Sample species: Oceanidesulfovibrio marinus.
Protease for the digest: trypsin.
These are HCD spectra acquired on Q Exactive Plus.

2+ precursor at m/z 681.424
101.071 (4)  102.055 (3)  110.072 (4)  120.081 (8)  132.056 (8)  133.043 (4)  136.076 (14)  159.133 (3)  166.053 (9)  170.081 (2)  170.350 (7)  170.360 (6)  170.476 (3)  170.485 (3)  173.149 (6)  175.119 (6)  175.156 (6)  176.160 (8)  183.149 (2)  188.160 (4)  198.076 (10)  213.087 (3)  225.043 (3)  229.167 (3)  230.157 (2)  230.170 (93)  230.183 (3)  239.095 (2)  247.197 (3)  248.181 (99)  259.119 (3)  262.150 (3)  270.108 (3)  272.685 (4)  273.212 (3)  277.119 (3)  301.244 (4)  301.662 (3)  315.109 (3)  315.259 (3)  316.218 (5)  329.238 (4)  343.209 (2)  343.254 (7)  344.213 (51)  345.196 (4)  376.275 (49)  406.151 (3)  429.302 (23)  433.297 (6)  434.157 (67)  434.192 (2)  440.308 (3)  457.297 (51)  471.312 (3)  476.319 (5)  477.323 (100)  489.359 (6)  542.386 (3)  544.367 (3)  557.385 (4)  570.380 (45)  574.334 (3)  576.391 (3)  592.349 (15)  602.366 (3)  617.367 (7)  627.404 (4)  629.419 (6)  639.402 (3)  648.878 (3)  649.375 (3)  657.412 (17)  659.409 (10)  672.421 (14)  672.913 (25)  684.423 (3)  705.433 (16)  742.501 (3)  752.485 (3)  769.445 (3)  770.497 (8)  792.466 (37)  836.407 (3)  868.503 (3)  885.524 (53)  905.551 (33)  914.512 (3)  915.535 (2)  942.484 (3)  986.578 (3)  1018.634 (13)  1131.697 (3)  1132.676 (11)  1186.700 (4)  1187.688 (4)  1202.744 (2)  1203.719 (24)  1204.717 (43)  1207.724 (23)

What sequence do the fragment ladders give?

The precursor sits at m/z 681.424 with charge 2+, so the neutral mass is 1360.833 Da.

y ladder (C-terminus first), start = water + proton (19.018):
y1 376.275: +357.257 = K(+229.16)
y2 477.323: +101.048 = T
y3 592.349: +115.026 = D
y4 705.433: +113.084 = L/I
y5 792.466: +87.033 = S
y6 905.551: +113.085 = L/I
y7 1018.634: +113.083 = L/I
Delta mass, final y ion to intact peptide (MH+): 343.21 = N with the terminal +229.16

b series (read from the N-terminus; start 1.007, a proton):
b1 344.213: +343.206 = N with the terminal +229.16
b2 457.297: +113.084 = L/I
b3 570.380: +113.083 = L/I
b4 657.412: +87.032 = S
b5 770.497: +113.085 = L/I
b6 885.524: +115.027 = D
b7 986.578: +101.054 = T
The last b ion falls 357.25 short of MH+ minus water, which corresponds to K(+229.16)

Spectrum assigned to (+229.16)-NILSLDTK(+229.16) (calc. 1360.833 Da). The steps do not tell L from I, so the letters chosen there are not shown by the ladders.

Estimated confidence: confident
Assignments:
y1 376.275
y2 477.323
y3 592.349
y4 705.433
y5 792.466
y6 905.551
y7 1018.634
b1 344.213
b2 457.297
b3 570.380
b4 657.412
b5 770.497
b6 885.524
b7 986.578
y3-18 574.334
b4-18 639.402
b5-18 752.485
b6-17 868.503
a1 316.218
a2 429.302
a3 542.386
a4 629.419
a5 742.501
p-18^2 672.421
p-17^2 672.913
cleaved tag 230.170